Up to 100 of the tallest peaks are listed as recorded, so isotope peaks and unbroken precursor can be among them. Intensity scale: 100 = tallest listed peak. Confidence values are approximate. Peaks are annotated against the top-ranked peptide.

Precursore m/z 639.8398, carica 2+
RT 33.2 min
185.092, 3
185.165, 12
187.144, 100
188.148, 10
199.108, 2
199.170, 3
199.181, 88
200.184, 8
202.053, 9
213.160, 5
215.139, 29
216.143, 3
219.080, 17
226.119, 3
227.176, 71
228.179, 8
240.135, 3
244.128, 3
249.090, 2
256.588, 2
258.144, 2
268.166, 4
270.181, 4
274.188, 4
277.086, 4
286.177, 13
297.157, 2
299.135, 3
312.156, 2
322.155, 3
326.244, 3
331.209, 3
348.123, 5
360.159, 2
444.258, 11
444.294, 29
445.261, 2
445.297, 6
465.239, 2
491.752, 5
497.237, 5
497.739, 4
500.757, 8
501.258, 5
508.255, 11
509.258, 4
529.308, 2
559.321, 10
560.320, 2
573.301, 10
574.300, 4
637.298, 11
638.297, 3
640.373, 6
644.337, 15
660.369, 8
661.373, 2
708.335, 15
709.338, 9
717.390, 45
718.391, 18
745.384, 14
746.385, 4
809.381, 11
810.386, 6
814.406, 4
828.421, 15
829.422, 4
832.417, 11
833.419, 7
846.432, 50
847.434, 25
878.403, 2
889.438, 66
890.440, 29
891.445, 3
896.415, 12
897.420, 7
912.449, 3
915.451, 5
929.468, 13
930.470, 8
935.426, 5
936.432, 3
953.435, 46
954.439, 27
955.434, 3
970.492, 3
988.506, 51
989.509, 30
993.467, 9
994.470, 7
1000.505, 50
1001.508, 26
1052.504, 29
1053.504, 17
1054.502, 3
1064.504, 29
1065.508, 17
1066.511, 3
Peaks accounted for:
199.18: a2
227.18: b2
889.44: y9-CH4SO
988.51: y10-CH4SO
953.44: y9
989.51: y10-CH4SO isotope
1052.50: y10
890.44: y9-CH4SO isotope
954.44: y9 isotope
1053.50: y10 isotope
644.34: y6-CH4SO
708.34: y6
745.38: y7-CH4SO
896.42: y8
809.38: y7
832.42: y8-CH4SO
637.30: y5
508.26: y4
444.26: y4-CH4SO
573.30: y5-CH4SO
709.34: y6 isotope
200.18: a2 isotope
228.18: b2 isotope
897.42: y8 isotope
833.42: y8-CH4SO isotope
810.39: y7 isotope
935.43: y9-H2O
574.30: y5-CH4SO isotope
746.39: y7-CH4SO isotope
270.18: int. LVG
509.26: y4 isotope
1054.50: y10 2nd isotope
326.24: b3
955.43: y9 2nd isotope
638.30: y5 isotope
891.45: y9-CH4SO 2nd isotope
936.43: y9-H2O isotope
322.16: y2
226.12: int. VGS-H2O
244.13: int. VGS
445.26: y4-CH4SO isotope
878.40: y8-H2O
Peptide candidates:
1. LLVGSTAESVM[Oxidation]R: near certain
Molecular formula: C53H95N15O19S; Theoretical neutral mass: 1277.6649 Da; Precursor error: +0.1 ppm; Share of listed intensity explained: 50%; Bond coverage: 8 of 11; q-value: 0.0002; Source protein: Universal stress protein family (CT0106, Q8KG62); Protein positions: 115-126; Observed mass: 1277.665 Da
Probably co-isolated: TIAM[Oxidation]EGTDGLVR, 2+, precursor 639.82. Ions: b2 215.14, y2 274.19, b3 286.18, y4 444.29, y5 559.32, y6 660.37, y7 717.39, y8 846.43, y9 993.47, y10 1064.50

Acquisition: This one is from Chlorobaculum tepidum TLS. Sample conditions: material: extracellular sulfur globules; time: 20 hours post incubation. The digestion used trypsin. The technique used to fragment the peptides was HCD.